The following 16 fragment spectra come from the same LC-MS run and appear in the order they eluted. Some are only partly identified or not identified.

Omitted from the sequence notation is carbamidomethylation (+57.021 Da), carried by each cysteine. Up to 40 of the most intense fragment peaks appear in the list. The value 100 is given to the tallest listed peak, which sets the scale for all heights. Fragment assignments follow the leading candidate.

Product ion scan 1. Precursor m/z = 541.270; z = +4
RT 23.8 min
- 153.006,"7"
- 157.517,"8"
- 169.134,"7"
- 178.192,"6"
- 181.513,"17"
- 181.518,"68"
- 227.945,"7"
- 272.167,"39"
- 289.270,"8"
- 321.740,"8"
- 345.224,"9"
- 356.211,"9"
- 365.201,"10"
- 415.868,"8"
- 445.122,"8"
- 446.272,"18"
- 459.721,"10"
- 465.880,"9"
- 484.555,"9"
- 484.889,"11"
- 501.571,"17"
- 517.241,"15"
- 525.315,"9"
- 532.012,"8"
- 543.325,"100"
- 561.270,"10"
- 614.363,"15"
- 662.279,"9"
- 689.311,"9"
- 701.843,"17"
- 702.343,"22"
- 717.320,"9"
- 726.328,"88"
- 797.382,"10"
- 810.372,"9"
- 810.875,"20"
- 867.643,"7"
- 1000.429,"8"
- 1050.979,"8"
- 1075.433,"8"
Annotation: {"y5^2": 272.167, "y3": 345.224, "y7^2": 356.211, "y4": 446.272, "b8^2": 459.721, "b13^3": 484.555, "b13^3 isotope": 484.889, "y5-H2O": 525.315, "y5": 543.325, "y6": 614.363, "b12-NH3^2": 689.311, "b13-H2O^2": 717.320, "b13^2": 726.328, "b15^2": 810.372}
Plausible peptides: {"KCQGHLGHVFDDGPAPTGLR": "strong, 90%"}
Chemical formula: C93H144N30O28S

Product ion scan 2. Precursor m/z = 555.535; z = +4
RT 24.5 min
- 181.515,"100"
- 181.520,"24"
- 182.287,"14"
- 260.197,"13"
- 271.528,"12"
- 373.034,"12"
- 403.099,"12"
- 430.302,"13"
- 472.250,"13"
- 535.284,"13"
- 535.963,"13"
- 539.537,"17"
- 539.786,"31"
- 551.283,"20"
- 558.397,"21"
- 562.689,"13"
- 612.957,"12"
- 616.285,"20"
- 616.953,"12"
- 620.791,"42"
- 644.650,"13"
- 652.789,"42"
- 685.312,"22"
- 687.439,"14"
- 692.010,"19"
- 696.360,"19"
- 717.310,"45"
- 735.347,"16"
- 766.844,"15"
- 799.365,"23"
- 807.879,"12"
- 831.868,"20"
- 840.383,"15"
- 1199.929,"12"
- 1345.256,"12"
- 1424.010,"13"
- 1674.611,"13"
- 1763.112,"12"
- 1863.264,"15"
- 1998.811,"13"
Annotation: {"y2": 260.197, "y4": 430.302, "precursor-CH4SO^4": 539.537, "precursor-CH4SO^4 isotope": 539.786, "precursor-NH3^4": 551.283, "y5": 558.397, "b16^3": 616.285, "b11^2": 652.789, "y6": 687.439, "b12^2": 717.310, "b13^2": 766.844}
Plausible peptides: {"SSRPPREM(ox)TMDEVEKGLIK": "weak, 50%", "SSRPPREMTM(ox)DEVEKGLIK": "weak, 40%"}

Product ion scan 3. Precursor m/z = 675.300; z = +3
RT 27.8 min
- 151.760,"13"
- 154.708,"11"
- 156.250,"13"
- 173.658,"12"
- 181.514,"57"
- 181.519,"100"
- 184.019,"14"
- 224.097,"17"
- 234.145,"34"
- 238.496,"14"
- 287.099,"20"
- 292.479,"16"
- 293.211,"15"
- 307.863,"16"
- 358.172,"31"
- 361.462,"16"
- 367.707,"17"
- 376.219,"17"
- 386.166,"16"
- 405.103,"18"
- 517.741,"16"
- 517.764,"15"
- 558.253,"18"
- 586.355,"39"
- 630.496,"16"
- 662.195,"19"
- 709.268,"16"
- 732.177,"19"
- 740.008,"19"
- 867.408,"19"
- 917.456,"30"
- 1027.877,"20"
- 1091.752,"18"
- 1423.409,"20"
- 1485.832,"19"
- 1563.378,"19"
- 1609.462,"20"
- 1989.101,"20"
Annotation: {"y2": 234.145, "b3": 287.099, "a4": 358.172, "y4": 376.219, "b4": 386.166, "b6": 558.253, "y6": 586.355, "y9": 917.456}
Plausible peptides: {"GDNVTACSGSGTSEDPLAASK": "strong, 90%"}
Chemical formula: C79H130N24O36S

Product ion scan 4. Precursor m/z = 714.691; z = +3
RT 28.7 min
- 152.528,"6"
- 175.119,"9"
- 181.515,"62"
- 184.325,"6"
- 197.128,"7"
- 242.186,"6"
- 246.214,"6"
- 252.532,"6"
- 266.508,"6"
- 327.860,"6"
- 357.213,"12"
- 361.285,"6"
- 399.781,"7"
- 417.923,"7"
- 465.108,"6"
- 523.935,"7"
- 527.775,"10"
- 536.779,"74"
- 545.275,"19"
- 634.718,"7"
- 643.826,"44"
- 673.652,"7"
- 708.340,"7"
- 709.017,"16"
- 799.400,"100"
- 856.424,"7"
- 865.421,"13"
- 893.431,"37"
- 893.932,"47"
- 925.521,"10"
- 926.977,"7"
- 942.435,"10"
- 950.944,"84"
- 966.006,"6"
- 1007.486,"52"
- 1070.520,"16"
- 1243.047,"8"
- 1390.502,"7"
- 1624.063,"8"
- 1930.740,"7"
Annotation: {"y1": 175.119, "int PV": 197.128, "b2": 242.186, "b3": 357.213, "y9-H2O^2": 527.775, "y9^2": 536.779, "b5": 545.275, "y11^2": 643.826, "precursor-NH3^3": 709.017, "y14^2": 799.400, "b8": 856.424, "y16^2": 893.431, "y16^2 isotope": 893.932, "y17-NH3^2": 942.435, "y17^2": 950.944, "y18^2": 1007.486, "b10": 1070.520}
Plausible peptides: {"KLDGMPVDVDEREQANVAR": "strong, 90%"}
Chemical formula: C88H148N28O32S

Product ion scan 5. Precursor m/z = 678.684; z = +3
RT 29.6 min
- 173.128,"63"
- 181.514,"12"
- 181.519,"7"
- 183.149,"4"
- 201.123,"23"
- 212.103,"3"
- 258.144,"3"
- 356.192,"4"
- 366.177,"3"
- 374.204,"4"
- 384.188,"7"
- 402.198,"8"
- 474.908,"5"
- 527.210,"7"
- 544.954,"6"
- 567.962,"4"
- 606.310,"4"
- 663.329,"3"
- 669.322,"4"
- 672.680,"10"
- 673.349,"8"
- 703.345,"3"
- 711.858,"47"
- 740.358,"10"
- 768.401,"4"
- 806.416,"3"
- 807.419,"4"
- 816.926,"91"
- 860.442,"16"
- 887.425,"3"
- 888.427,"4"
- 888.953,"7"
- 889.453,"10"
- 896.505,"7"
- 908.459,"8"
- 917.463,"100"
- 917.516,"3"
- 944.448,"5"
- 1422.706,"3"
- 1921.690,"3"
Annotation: {"a2": 173.128, "b2": 201.123, "int GGP": 212.103, "b3": 258.144, "a5": 374.204, "b5-H2O": 384.188, "b5": 402.198, "int PGQED": 527.210, "y13^2": 663.329, "precursor-H2O^3": 672.680, "y14-NH3^2": 703.345, "y14^2": 711.858, "y15^2": 768.401, "y16^2": 816.926, "y17^2": 860.442, "y18^2": 888.953, "y18^2 isotope": 889.453, "y9": 896.505, "y19-H2O^2": 908.459, "y19^2": 917.463, "y14": 1422.706}
Plausible peptides: {"SLGGSPLPGQEDTGGPPVGRR": "strong, 90%"}
Chemical formula: C85H140N28O30
Probably co-isolated: EIQLHGQPNAGFAGQSSYK [z=3] - y6 669.322, y7 740.358, b7 806.416, y8 887.425, y9 944.448

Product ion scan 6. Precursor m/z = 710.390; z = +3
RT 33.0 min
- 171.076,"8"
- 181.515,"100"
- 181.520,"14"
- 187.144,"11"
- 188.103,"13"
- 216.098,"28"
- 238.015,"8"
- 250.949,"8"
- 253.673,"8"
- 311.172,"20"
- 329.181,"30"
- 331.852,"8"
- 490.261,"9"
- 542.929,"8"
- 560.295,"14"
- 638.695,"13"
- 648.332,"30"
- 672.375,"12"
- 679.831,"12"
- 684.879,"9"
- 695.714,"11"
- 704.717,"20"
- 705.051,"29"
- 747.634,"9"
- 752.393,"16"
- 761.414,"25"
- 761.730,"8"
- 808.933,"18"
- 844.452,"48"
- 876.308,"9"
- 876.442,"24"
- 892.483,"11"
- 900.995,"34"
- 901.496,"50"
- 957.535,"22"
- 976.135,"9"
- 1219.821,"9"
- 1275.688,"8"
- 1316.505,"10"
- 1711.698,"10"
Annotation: {"a2": 188.103, "b2": 216.098, "b3-H2O": 311.172, "b3": 329.181, "y4": 490.261, "y17^3": 638.695, "y6": 648.332, "y18^3": 672.375, "y12-NH3^2": 679.831, "b12^2": 684.879, "precursor-NH3^3": 704.717, "precursor-NH3^3 isotope": 705.051, "y13^2": 752.393, "y7": 761.414, "y14^2": 808.933, "y15^2": 844.452, "y8": 876.442, "y16-NH3^2": 892.483, "y16^2": 900.995, "y16^2 isotope": 901.496, "y17^2": 957.535}
Plausible peptides: {"NTLLALKQENKDLSAEVSR": "very strong, 99%"}
Chemical formula: C90H157N27O32

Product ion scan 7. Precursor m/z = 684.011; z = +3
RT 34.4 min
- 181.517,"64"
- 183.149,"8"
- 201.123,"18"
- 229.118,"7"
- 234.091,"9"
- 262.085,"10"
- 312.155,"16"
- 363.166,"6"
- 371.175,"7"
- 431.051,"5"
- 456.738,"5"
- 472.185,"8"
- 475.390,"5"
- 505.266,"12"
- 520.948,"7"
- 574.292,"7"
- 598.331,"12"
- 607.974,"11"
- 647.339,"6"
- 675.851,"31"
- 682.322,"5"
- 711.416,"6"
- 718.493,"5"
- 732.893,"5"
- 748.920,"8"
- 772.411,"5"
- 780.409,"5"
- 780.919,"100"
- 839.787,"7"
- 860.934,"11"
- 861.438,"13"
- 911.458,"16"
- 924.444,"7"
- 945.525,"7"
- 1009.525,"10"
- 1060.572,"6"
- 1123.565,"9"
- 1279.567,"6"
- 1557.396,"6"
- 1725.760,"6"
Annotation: {"a2": 201.123, "b2": 229.118, "int TC-CO": 234.091, "int TC": 262.085, "b3-H2O": 312.155, "int CPI": 371.175, "y8^2": 456.738, "b4-H2O": 472.185, "y9^2": 505.266, "y16^3": 574.292, "y17^3": 607.974, "y12^2": 647.339, "y13^2": 675.851, "b6-H2O": 682.322, "y7-CH4SO": 711.416, "y15-CH4SO^2": 748.920, "y15-NH3^2": 772.411, "y15^2": 780.919, "y16^2": 860.934, "y16^2 isotope": 861.438, "y17^2": 911.458, "y9-CH4SO": 945.525, "y9": 1009.525, "y10": 1123.565}
Plausible peptides: {"EVTCPIGAVNPHTAM(ox)APLR": "strong, 90%"}
Chemical formula: C87H144N26O27S2

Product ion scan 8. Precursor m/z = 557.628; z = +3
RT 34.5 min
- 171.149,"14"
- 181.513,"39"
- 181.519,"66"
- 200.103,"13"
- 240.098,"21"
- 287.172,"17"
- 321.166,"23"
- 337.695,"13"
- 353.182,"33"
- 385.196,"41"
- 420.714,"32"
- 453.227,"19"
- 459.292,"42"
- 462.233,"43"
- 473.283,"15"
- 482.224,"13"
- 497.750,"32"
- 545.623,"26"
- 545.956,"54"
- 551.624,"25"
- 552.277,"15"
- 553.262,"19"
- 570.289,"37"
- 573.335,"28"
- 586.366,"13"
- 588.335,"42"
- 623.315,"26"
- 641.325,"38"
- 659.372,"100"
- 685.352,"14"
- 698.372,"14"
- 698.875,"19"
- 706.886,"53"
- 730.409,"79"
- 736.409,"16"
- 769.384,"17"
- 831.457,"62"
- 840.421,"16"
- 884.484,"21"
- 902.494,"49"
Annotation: {"int AQ": 200.103, "b2-NH3": 240.098, "b3-NH3": 353.182, "y4": 459.292, "b4-NH3": 482.224, "precursor-H2O^3": 551.624, "b5-H2O": 552.277, "b5-NH3": 553.262, "b5": 570.289, "y5": 588.335, "b6-H2O": 623.315, "b6": 641.325, "y6": 659.372, "y14-H2O^2": 698.875, "y7": 730.409, "b7": 769.384, "y8": 831.457, "b8": 840.421, "y9-H2O": 884.484, "y9": 902.494}
Plausible peptides: {"QQLEAAQATAAELQAK": "very strong, 99%"}
Chemical formula: C70H119N21O26

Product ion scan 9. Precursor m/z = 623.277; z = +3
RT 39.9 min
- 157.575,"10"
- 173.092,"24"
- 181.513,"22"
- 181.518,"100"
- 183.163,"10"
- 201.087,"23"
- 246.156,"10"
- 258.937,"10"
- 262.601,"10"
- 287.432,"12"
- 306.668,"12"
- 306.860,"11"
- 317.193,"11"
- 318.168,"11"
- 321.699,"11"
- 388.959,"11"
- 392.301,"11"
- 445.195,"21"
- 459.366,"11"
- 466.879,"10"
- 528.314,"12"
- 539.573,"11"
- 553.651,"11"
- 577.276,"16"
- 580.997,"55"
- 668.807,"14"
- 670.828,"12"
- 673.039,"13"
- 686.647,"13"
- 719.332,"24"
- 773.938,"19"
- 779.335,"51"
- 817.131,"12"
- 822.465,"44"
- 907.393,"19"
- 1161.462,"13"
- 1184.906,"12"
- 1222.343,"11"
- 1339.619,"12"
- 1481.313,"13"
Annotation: {"a2": 173.092, "b2": 201.087, "y2": 246.156, "y3": 317.193, "y8-H2O^2": 445.195, "y5": 577.276, "y13^2": 668.807, "y7": 779.335, "y8": 907.393}
Plausible peptides: {"AEMEATVASAQSDMEAAR": "strong, 90%"}
Chemical formula: C73H122N22O31S2

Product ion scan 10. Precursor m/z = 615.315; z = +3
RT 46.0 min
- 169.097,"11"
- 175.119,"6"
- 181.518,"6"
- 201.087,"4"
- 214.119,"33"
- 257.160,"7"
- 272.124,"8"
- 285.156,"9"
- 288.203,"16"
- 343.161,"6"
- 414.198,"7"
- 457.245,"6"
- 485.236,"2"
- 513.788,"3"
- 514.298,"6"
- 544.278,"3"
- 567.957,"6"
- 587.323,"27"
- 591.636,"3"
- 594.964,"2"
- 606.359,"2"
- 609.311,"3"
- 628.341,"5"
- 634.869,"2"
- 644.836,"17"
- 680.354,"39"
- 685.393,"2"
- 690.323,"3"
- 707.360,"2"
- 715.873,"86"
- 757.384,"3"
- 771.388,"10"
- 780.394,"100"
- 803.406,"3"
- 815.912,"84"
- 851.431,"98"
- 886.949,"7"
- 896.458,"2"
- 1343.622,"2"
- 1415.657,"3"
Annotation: {"y1": 175.119, "int AE": 201.087, "b3": 214.119, "a4": 257.160, "int AAE": 272.124, "b4": 285.156, "y2": 288.203, "int AAAE": 343.161, "b5": 414.198, "y7^2": 457.245, "b6": 485.236, "y8^2": 513.788, "y4": 514.298, "b11^2": 544.278, "y15^3": 567.957, "y9^2": 587.323, "y16^3": 591.636, "precursor-H2O^3": 609.311, "y5": 628.341, "y10^2": 644.836, "y11^2": 680.354, "y12-NH3^2": 707.360, "y12^2": 715.873, "y6": 757.384, "y13-H2O^2": 771.388, "y13^2": 780.394, "y14^2": 815.912, "y15^2": 851.431, "y16^2": 886.949, "y7-NH3": 896.458}
Plausible peptides: {"AAAAEAADFLRENPELR": "very strong, 99%"}
Chemical formula: C79H126N24O27

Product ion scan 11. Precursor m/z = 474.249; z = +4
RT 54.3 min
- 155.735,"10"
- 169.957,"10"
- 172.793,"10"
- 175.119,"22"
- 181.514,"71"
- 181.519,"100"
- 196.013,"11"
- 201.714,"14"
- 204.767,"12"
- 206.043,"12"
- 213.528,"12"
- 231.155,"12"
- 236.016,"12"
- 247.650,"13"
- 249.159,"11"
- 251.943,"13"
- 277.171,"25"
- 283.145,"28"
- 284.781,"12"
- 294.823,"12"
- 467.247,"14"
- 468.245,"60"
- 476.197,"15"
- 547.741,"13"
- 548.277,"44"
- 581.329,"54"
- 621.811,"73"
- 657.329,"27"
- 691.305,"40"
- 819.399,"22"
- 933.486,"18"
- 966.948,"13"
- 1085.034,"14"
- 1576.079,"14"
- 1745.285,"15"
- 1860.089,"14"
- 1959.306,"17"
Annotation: {"b4": 468.245, "y8^2": 548.277, "b5": 581.329, "y9^2": 621.811, "y10^2": 657.329, "y5": 691.305, "y6": 819.399}
Plausible peptides: {"(pyro)-QLKDIAFYIKHEYDK": "strong, 90%"}
Chemical formula: C90H132N20O25

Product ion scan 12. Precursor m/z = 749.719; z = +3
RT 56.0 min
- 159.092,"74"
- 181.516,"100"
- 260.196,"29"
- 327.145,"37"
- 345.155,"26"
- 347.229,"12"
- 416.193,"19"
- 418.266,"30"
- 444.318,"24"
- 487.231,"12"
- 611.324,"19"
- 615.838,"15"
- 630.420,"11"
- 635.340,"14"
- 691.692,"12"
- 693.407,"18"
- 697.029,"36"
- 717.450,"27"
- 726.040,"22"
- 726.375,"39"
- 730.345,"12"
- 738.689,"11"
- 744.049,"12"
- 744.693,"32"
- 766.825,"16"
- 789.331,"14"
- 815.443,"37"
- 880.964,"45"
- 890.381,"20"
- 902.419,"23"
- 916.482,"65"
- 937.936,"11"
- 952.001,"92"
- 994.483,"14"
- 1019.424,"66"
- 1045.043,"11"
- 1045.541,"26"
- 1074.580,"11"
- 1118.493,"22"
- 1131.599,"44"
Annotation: {"imm(W)": 159.092, "y2": 260.196, "b3-H2O": 327.145, "b3": 345.155, "b4": 416.193, "y4": 444.318, "b5": 487.231, "y12^2": 693.407, "y18^3": 697.029, "y19^3": 726.040, "y19^3 isotope": 726.375, "precursor-NH3^3": 744.049, "y14^2": 815.443, "y15^2": 880.964, "b16^2": 902.419, "y16^2": 916.482, "b17^2": 937.936, "y17^2": 952.001, "b18^2": 994.483, "y18^2": 1045.043, "y18^2 isotope": 1045.541}
Plausible peptides: {"ASWAAMEDKVNRSELDALLK": "strong, 90%"}
Chemical formula: C97H159N27O32S
Probably co-isolated: EWRDAMTEVGDNQSLVASLK [z=3] - y3 347.229, y4 418.266, y6 630.420, y7 717.450, b6 789.331, b7 890.381, b8 1019.424, y10 1074.580, b9 1118.493, y11 1131.599

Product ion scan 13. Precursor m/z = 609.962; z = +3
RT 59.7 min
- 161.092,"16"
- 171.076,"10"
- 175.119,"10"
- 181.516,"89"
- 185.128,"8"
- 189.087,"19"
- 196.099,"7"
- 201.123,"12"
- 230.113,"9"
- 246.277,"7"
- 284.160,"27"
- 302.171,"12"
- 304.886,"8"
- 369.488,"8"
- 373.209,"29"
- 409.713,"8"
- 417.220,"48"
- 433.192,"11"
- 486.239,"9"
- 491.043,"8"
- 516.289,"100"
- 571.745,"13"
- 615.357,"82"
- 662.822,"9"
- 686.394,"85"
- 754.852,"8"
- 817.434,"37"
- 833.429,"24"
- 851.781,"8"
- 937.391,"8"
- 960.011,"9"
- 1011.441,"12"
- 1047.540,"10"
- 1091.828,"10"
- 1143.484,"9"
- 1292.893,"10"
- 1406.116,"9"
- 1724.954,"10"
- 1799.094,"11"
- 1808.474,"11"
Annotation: {"a2": 161.092, "b2-H2O": 171.076, "y1": 175.119, "int LA": 185.128, "b2": 189.087, "int TQ": 230.113, "b3-H2O": 284.160, "b3": 302.171, "b4": 373.209, "y3": 417.220, "b5-H2O": 486.239, "y4": 516.289, "y5": 615.357, "y11^2": 662.822, "y6": 686.394, "y13-H2O^2": 754.852, "y7": 833.429}
Plausible peptides: {"STLAMFDTQM(ox)AVVNQR": "strong, 85%", "STLAM(ox)FDTQMAVVNQR": "very weak, 15%"}
Chemical formula: C76H126N22O26S2

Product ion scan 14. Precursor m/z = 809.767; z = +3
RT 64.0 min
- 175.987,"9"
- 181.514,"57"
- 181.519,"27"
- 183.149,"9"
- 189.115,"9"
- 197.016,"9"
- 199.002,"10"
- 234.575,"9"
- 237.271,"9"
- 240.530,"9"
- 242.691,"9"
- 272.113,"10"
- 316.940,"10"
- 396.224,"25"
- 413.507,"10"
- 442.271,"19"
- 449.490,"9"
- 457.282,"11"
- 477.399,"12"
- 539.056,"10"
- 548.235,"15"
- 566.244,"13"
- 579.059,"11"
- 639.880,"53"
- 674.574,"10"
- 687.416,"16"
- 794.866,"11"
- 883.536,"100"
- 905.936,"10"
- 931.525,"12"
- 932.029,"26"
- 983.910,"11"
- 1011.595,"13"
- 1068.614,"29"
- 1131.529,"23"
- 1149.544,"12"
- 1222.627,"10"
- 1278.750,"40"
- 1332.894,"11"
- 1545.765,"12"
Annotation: {"int PLGQ": 396.224, "y8^2": 442.271, "b5-H2O": 548.235, "b5": 566.244, "y12^2": 639.880, "y6": 687.416, "y8": 883.536, "y19^2": 931.525, "y19^2 isotope": 932.029, "y9": 1011.595, "y10": 1068.614, "b12-H2O": 1131.529, "b12": 1149.544, "y12": 1278.750}
Plausible peptides: {"TATEYPGSGVSVPLGQPVTIQGLR": "strong, 90%"}
Chemical formula: C107H175N29O35

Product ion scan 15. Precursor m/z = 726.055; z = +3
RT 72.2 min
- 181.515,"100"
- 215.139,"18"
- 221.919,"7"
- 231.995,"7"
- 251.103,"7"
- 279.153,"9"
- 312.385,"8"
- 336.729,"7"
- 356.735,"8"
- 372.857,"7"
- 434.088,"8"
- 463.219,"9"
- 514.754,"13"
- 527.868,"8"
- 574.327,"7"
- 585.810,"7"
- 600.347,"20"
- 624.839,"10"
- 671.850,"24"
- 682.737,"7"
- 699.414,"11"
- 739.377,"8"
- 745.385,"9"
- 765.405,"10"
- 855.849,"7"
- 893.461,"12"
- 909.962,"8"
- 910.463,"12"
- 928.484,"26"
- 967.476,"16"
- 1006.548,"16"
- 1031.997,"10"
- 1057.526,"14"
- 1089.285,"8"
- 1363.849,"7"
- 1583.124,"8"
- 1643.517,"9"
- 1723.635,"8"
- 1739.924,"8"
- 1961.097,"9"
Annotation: {"y11^2": 585.810, "y5": 600.347, "b11^2": 624.839, "y6": 699.414, "b14^2": 739.377, "b6": 765.405, "b8": 893.461, "y9": 928.484, "b9": 1006.548, "y10": 1057.526}
Plausible peptides: {"QLHSWLAGLIEGGDVPSLQR": "strong, 90%"}
Chemical formula: C97H154N28O29

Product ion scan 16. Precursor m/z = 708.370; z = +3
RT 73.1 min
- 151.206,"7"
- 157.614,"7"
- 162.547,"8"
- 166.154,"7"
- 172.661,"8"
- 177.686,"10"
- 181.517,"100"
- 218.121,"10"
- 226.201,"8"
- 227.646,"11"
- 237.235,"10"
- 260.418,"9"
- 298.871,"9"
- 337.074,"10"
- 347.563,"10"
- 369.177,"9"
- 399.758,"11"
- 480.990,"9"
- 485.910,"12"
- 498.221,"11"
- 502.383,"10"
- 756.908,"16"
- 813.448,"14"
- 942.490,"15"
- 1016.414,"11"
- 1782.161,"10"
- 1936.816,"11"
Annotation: {"b3": 369.177, "b4": 498.221, "y13^2": 756.908, "y14^2": 813.448, "y16^2": 942.490}
Plausible peptides: {"(pyro)-QKEELAEGLHLIDFEQLK": "weak, 60%"}

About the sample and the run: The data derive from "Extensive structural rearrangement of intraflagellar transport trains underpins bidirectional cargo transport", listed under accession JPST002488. Organism of origin: Chlamydomonas reinhardtii. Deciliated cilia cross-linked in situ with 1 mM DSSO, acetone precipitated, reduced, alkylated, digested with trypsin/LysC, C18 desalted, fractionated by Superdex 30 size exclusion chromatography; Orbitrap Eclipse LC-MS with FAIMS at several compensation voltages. Experimental condition: strain: CC-4422 (dhc1b-3, mt+); genotype: dhc1b-3 temperature-sensitive dynein-2 heavy chain mutant; material: cilia; treatment: 34 °C for 10 hours, in situ DSSO cross-linking; medium: Tris-acetate-phosphate (TAP); extract: DSSO cross-linked peptides, size exclusion chromatography fraction; fraction: SEC C4. Peptides were generated by digestion with trypsin. Instrument for these spectra: Orbitrap Eclipse.